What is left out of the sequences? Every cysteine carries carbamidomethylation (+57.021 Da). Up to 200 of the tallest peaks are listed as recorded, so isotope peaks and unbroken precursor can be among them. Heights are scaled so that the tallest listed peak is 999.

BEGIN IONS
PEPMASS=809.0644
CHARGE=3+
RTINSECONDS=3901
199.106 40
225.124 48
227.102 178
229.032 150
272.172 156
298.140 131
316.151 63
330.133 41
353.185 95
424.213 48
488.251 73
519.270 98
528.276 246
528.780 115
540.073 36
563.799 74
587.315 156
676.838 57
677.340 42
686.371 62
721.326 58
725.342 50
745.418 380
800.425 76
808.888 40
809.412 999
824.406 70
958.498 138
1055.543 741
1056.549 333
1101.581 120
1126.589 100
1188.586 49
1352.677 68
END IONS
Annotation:
- internal PE-CO, 199.11
- b2-H2O, 225.12
- internal PE, 227.10
- y2, 272.17
- internal PEA, 298.14
- internal VSE, 316.15
- b3-H2O, 353.19
- b4-H2O, 424.21
- y4, 488.25
- y10-H2O²⁺, 519.27
- y10²⁺, 528.28
- y10²⁺ M+1, 528.78
- y11²⁺, 563.80
- y5, 587.32
- y13²⁺, 676.84
- y13²⁺ M+1, 677.34
- y6, 686.37
- b7-H2O, 725.34
- y7, 800.43
- b8-H2O, 824.41
- y9, 958.50
- y10, 1055.54
- y10 M+1, 1056.55
- y11, 1126.59
- y13, 1352.68
Proposed peptide: ELQAEATVSGSPEAPGTNVVSEPR, probability 90%
Modified residues: none
Elemental formula: C101H165N29O40
Monoisotopic mass: 2424.1769 Da
Precursor mass error: -2.3 ppm
Share of listed intensity explained: 64%
Backbone bonds with an ion: 9 of 23
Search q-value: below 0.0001
Order not fixed by the main ion series: E1-S11, P12-E13, G16-T17, S21-E22, P23-R24

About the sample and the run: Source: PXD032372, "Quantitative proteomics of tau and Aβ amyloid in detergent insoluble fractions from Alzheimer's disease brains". Material from Homo sapiens was analysed. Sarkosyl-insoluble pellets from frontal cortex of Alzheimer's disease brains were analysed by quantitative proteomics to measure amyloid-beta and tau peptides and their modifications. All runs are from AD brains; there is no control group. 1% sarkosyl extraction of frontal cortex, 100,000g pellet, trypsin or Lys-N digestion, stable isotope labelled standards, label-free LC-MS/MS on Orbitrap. Recorded for this sample: material: frontal cortex; clinical group: Alzheimer's disease. Peptides were produced with trypsin as the protease. Spectra were acquired by HCD fragmentation; the instrument was Orbitrap Eclipse.